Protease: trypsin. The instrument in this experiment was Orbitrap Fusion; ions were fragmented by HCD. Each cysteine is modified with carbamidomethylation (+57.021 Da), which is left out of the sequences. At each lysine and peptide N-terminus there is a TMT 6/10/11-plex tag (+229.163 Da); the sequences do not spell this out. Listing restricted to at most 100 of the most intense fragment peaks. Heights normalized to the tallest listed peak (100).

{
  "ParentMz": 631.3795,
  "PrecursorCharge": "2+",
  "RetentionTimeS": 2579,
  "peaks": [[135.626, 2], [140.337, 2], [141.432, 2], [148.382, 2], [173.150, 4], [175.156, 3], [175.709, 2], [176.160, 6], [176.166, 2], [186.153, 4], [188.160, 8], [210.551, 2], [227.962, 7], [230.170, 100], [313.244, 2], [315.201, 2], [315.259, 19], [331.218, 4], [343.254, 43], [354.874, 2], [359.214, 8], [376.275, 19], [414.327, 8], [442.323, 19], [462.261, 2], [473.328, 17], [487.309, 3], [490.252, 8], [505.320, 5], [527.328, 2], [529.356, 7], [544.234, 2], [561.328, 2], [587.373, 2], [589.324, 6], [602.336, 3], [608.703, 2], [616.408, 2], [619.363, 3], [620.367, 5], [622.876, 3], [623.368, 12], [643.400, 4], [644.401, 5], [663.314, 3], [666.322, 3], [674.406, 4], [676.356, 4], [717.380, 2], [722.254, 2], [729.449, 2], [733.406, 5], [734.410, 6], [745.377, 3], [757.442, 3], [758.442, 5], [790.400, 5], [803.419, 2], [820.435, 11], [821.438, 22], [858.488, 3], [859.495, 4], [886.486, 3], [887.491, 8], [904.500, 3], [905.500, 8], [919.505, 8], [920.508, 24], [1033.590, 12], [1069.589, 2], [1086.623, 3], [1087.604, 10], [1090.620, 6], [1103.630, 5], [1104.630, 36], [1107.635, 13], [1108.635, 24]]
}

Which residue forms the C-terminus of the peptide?
Lysine, written K.

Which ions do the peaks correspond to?
y1+ = 376.28, y2+ = 505.32, y3+ = 619.36, y4+ = 733.41, y5+ = 820.44, y6+ = 919.51, b1+ = 343.25, b2+ = 442.32, b3+ = 529.36, b4+ = 643.40, b5+ = 757.44, b6+ = 886.49, y2-H2O+ = 487.31, y3-NH3+ = 602.34, a1+ = 315.26, a2+ = 414.33, a5+ = 729.45, a6+ = 858.49, cleaved tag = 230.17

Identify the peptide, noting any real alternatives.
1. LVSNNEK, near certain, 99%

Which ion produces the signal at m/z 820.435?
Assignment for m/z 820.435: y5+, i.e. the last 5 residues (SNNEK), charge 1+.

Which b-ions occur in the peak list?
b1, b2, b3, b4, b5 and b6.

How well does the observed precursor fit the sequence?
Error +0.1 ppm vs. calculated m/z 631.3794.